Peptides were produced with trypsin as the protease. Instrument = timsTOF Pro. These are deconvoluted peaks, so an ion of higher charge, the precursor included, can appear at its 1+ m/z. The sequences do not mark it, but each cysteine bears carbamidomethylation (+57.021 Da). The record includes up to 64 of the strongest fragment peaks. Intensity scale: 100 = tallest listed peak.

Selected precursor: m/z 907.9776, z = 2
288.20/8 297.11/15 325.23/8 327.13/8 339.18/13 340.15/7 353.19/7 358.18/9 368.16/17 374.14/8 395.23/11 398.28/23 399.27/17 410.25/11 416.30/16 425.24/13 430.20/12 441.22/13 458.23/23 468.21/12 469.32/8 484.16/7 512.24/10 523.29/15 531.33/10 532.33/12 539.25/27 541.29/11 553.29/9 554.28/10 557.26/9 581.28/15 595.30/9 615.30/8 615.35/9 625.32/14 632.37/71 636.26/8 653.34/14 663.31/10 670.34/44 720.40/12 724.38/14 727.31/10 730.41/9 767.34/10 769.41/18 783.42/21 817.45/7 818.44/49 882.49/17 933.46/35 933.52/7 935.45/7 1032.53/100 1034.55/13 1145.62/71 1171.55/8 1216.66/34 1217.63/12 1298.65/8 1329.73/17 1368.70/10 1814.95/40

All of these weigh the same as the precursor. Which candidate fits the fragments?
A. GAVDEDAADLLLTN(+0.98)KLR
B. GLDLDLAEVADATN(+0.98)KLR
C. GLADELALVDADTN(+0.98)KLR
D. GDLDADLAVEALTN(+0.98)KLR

Option C. Matched b and y ions stand at 4 for A, 5 for B, 13 for C and 4 for D.

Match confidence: probable, 95%
Assigned peaks: y2 = 288.20, y3-18 = 398.28, y3-17 = 399.27, y3 = 416.30, y8-18(2+) = 458.23, b5-18 = 468.21, y4 = 531.33, b6-18 = 581.28, y5-17 = 615.35, y5 = 632.37, b7 = 670.34, b8 = 783.42, y7 = 818.44, b9 = 882.49, y8 = 933.46, y9 = 1032.53, y10 = 1145.62, y11 = 1216.66, y12 = 1329.73, p = 1814.95